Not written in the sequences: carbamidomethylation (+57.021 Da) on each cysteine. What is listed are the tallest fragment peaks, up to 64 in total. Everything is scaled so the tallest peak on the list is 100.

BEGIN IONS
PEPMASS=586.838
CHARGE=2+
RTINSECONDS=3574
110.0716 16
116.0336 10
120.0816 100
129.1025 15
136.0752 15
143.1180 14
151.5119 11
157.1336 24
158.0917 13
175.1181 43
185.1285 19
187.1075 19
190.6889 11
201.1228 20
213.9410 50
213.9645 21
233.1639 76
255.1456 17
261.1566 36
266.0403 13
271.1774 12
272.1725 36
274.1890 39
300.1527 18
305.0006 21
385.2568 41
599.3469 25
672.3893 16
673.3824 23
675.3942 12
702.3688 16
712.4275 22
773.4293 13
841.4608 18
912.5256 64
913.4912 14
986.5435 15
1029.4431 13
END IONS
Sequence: FLAELVDLPR
Reliability: almost certain, 99%
Runners-up: none found
Modified residues: none
Matched intensity: 58%
Bond coverage: 8 of 9
Source protein: Mycocerosic acid synthase-like polyketide synthase (pks5, O53901)
Location: 2015-2024
Assigned peaks: 120.0816 (immonium F); 157.1336 (internal LA-28); 158.0917 (y1-17); 175.1181 (y1); 185.1285 (internal LA); 233.1639 (a2); 255.1456 (y2-17); 261.1566 (b2); 272.1725 (y2); 385.2568 (y3); 599.3469 (y5); 673.3824 (b6); 712.4275 (y6); 841.4608 (y7); 912.5256 (y8)

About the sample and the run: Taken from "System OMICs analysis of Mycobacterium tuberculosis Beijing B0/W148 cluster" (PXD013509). The origin of the sample is Mycobacterium tuberculosis. Digested with trypsin. Which instrument? Q Exactive.